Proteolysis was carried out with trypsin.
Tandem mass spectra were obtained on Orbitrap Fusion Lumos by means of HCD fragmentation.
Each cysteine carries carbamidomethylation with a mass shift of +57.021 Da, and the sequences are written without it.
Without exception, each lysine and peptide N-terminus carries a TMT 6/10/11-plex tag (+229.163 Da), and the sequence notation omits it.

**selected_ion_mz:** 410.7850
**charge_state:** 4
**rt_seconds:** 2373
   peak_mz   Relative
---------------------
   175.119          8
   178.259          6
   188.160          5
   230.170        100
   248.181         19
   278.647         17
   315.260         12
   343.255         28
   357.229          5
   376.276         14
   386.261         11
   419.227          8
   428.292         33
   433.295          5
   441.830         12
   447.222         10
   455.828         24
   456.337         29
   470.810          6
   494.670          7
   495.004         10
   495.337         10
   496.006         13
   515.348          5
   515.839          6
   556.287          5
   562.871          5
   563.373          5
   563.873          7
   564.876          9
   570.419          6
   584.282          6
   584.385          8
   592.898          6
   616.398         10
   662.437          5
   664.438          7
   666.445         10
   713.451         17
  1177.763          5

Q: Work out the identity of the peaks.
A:
376.276 → y1 +K
592.898 → y6++
433.295 → y7+++ +L
343.255 → b1 +I
456.337 → b2 +L
455.828 → b4++ +PK
515.348 → y2-NH3
616.398 → y3-NH3
713.451 → y4-NH3
357.229 → y4-NH3++
584.385 → y6-NH3++
315.260 → a1
230.170 → whole tag

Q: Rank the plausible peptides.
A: {"ILPKPTRK": 0.98}

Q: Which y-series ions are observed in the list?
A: y1, y6 and y7.

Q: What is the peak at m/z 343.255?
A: The annotation at m/z 343.255 is b1, which stands for the first residue (I), charge 1+.

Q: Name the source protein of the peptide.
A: Probable inactive allantoicase (I79_017931, G3I3C7), residues 52 to 59 (shared; other genes: 1).

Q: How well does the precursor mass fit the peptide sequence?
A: The theoretical m/z is 410.7852, which gives an error of -0.5 ppm.